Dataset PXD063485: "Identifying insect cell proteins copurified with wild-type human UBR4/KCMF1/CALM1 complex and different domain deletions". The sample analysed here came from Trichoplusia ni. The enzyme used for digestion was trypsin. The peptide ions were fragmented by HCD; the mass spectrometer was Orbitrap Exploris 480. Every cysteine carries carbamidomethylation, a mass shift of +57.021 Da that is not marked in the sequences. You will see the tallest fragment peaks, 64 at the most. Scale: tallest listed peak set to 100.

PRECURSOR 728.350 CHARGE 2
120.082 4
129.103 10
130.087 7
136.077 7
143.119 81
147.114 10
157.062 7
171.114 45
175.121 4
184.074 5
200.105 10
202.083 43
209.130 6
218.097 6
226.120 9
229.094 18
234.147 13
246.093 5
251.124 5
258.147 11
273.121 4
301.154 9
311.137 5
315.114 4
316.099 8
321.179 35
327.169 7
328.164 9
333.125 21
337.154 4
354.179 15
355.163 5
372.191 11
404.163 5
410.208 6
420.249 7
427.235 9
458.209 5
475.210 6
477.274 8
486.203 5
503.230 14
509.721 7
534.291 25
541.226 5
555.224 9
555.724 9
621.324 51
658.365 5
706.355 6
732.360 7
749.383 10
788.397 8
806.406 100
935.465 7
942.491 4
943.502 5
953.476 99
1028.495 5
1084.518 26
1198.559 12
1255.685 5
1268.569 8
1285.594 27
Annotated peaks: 120.082 -> imm F; 129.103 -> y1-H2O; 130.087 -> y1-NH3; 143.119 -> a2; 147.114 -> y1; 171.114 -> b2; 184.074 -> int SN-H2O; 202.083 -> int SN; 218.097 -> int NM-CO; 234.147 -> y2; 246.093 -> int NM; 258.147 -> b3; 273.121 -> int GQS; 301.154 -> int VSN; 315.114 -> int SNM-H2O; 321.179 -> y3; 333.125 -> int SNM; 354.179 -> b4-H2O; 355.163 -> b4-NH3; 372.191 -> b4; 420.249 -> y4; 477.274 -> y5; 486.203 -> b5-NH3; 503.230 -> b5; 534.291 -> y6; 621.324 -> y7; 732.360 -> y8-NH3; 749.383 -> y8; 788.397 -> y9-H2O; 806.406 -> y9; 935.465 -> y10-H2O; 953.476 -> y10; 1084.518 -> y11; 1198.559 -> y12; 1268.569 -> y13-NH3; 1285.594 -> y13
Peptide call: AVSNMFGQSGGVSSK [99%]
PTMs: none; Theoretical neutral mass: 1454.6824 Da; Share of listed intensity explained: 80%; Taxon: Trichoplusia ni